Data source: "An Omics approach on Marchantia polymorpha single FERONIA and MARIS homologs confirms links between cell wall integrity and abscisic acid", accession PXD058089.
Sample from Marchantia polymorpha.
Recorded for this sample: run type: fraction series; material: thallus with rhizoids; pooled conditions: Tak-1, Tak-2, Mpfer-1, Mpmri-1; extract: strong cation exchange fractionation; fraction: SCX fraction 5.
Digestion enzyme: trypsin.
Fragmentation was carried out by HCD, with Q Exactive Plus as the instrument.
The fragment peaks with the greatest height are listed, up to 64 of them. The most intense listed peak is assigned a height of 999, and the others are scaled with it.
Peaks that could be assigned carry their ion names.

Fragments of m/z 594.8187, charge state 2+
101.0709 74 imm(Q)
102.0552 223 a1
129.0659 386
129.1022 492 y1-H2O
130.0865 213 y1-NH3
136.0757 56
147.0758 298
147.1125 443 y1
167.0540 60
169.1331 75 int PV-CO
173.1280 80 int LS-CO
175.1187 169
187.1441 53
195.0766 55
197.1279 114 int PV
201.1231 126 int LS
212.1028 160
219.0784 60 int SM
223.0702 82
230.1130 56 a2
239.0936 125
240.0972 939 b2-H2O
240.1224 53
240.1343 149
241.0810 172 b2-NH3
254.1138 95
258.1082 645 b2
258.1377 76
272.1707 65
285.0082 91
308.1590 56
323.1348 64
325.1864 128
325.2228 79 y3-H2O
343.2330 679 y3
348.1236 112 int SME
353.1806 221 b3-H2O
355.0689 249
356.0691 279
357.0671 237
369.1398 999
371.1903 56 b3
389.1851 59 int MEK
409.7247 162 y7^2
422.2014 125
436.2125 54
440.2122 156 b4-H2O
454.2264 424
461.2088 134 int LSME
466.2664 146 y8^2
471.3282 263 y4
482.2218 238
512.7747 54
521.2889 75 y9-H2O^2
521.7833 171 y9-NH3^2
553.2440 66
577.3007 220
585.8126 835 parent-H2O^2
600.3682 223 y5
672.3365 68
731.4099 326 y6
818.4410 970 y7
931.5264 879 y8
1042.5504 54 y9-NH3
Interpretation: EQLSMEKPVK (secure)
Mods: none
Chemical formula: C51H89N13O17S
Monoisotopic mass: 1187.6220 Da
Explained intensity: 64%
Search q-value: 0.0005
Taxon: Marchantia polymorpha
Residues the ladder does not order: E1-Q2, P8-V9